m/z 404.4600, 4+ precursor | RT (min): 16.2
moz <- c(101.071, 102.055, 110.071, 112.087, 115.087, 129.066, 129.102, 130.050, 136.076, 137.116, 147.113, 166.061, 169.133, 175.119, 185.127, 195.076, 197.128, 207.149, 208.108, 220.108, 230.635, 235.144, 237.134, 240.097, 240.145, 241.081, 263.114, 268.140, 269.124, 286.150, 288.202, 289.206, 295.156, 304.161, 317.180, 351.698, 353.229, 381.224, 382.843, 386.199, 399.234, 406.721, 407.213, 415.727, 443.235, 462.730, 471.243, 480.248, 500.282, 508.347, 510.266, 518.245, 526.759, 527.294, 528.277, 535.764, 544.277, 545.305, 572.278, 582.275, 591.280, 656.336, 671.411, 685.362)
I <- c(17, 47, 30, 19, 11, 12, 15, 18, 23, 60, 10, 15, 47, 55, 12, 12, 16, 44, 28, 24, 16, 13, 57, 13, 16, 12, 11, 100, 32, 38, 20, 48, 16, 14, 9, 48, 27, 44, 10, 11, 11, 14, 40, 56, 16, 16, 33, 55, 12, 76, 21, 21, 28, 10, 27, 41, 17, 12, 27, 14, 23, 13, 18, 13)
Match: ERLEQEQLERER
ID confidence: 99%
Alternative assignments: none close
Precursor mass error: -0.8 ppm; Explained intensity: 51%; Backbone bonds with an ion: 10 of 11; Protein match: Protein enabled homolog (ENAH, Q8N8S7); Taxon: Homo sapiens; Precursor neutral mass: 1613.811 Da; Residues whose order the peaks leave open: E1-R2
Peak annotations: b2-H2O at 268.140, y6^2 at 415.727, y7^2 at 480.248, y1 at 175.119, y5^2 at 351.698, a1 at 102.055, b3-H2O at 381.224, y8-NH3^2 at 535.764, y6-NH3^2 at 407.213, b2 at 286.150, y7-H2O^2 at 471.243, b2-NH3 at 269.124, y4-NH3 at 572.278, b4 at 528.277, b4-H2O at 510.266, imm R-NH3 at 112.087, y8^2 at 544.277, imm Q at 101.071, y3-NH3 at 443.235, y4^2 at 295.156, y3^2 at 230.635, y6-H2O^2 at 406.721, y2 at 304.161, b5 at 656.336, y5-NH3 at 685.362, a4 at 500.282, b3 at 399.234, int RLEQ at 527.294

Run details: Biological source: Homo sapiens. The sample: strain: HEK293; material: cells; extract: total proteome; method: SILAC labelling; fraction: 05. Proteins were subjected to digestion with trypsin. The technique used to fragment the peptides was HCD.